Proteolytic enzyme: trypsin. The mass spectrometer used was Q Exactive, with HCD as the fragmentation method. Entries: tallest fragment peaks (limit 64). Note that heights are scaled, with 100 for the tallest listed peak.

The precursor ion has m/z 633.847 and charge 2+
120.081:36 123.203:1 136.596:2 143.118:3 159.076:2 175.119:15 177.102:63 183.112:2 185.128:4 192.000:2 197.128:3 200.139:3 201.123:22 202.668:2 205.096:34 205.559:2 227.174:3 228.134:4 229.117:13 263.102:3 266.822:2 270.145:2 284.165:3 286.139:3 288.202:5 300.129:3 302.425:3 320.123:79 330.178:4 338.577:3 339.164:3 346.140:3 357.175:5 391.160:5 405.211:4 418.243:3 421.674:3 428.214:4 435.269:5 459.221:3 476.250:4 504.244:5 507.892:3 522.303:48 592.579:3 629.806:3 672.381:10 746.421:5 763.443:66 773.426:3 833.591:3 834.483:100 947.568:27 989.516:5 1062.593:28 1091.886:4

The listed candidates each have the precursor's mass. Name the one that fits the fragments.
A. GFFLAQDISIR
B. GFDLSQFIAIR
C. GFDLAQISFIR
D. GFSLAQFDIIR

Answer: C, GFDLAQISFIR.

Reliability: confident
Peak identities:
120.081 imm. F
175.119 y1
177.102 a2
183.112 IS-H2O internal
185.128 LA internal
201.123 IS internal
205.096 b2
229.117 DL internal
263.102 FD internal
288.202 y2
320.123 b3
418.243 y3-NH3
428.214 DLAQ internal
435.269 y3
476.250 a5
504.244 b5
522.303 y4
746.421 y6-NH3
763.443 y6
834.483 y7
947.568 y8
1062.593 y9